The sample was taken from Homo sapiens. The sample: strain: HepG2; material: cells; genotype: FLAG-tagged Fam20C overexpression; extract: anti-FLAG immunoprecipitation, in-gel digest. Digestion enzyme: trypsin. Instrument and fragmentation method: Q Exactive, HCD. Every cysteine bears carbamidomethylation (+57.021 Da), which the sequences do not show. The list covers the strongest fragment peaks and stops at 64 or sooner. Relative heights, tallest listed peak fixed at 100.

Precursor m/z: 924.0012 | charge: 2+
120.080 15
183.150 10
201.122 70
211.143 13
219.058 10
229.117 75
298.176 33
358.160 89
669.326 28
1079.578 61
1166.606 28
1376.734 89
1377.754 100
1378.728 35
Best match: DLELPLSPSLLGGPGPER [high]
Modifications: none | Share of listed intensity explained: 76% | Cleavages seen: 6 of 17 | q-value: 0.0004 | From protein: ETS domain-containing protein Elk-1 (ELK1, P19419) | Residues: 318-335 | Neutral mass: 1845.988 Da | Order taken from the database: D1-L2, P5-L6, P8-L11, G12-R18
Annotation: 669.33 y7, 1079.58 y11, 1166.61 y12, 1376.73 y14, 229.12 b2, 358.16 b3, 201.12 a2, 183.15 int. LP-CO, 211.14 int. LP, 298.18 int. PLS